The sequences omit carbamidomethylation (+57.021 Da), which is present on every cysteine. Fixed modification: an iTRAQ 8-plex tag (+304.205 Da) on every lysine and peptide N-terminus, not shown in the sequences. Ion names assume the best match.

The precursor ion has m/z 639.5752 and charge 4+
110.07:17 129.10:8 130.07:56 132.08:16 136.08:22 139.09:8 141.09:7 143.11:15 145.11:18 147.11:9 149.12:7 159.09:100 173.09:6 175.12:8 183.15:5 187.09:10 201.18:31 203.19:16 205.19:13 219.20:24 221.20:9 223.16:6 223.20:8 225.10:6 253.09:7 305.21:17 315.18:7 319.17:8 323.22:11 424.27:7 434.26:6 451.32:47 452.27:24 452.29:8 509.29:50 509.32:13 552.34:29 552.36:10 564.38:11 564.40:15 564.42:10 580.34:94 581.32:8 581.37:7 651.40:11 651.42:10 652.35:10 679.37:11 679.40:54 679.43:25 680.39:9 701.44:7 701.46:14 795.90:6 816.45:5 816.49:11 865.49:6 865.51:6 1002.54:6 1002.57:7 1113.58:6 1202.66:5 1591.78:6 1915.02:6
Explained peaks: 110.07 [immonium H]; 159.09 [immonium W]; 173.09 [int TA]; 225.10 [int DH-CO]; 253.09 [int DH]; 305.21 [tag ion]; 451.32 [y1]; 452.27 [b1]; 509.29 [b2]; 552.34 [a3]; 564.40 [y2]; 580.34 [b3]; 651.42 [a4]; 652.35 [y8(2+)]; 679.40 [b4]; 701.46 [y3]; 816.49 [y4]; 865.49 [b5]; 1002.57 [y5]; 1113.58 [y6-H2O]; 1202.66 [y7]
Top hit: FGAVWTGDNTAEWDHLK
Confidence: good, 90%
Other possibilities: none
Molecular formula: C103[13C]14H171N29[15N]2O33
Error: -13.6 ppm
Explained intensity: 52%
Source protein: Glucosidase II alpha subunit (GANAB, A0ABI8ARR4)
Residues: 611-627

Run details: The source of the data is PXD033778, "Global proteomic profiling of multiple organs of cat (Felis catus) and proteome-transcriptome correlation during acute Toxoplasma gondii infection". The sample derives from Felis catus. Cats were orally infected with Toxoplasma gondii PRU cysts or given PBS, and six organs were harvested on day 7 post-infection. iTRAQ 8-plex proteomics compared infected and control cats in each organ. Digestion was done with trypsin. Run on TripleTOF 5600.